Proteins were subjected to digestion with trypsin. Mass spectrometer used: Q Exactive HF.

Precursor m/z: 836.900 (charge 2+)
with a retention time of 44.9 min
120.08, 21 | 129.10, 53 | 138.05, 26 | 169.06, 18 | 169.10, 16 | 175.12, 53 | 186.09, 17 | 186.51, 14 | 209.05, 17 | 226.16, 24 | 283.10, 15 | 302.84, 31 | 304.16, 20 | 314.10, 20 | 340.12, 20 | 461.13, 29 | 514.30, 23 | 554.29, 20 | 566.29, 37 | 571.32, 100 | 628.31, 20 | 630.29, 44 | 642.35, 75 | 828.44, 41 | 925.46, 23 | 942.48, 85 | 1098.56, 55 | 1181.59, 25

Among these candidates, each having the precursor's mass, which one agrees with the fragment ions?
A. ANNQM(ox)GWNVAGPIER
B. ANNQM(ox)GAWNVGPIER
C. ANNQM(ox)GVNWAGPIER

Select C (ANNQM(ox)GVNWAGPIER). A count of matched b and y ions gives 7 for A, 6 for B and 9 for C.

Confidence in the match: firm
What each peak is: [(571.32, "y5"), (942.48, "y8"), (642.35, "y6"), (1098.56, "y10"), (175.12, "y1"), (828.44, "y7"), (514.30, "y4"), (925.46, "y8-NH3"), (304.16, "y2"), (554.29, "y5-NH3"), (169.06, "b2-NH3"), (186.09, "b2"), (283.10, "b3-NH3")]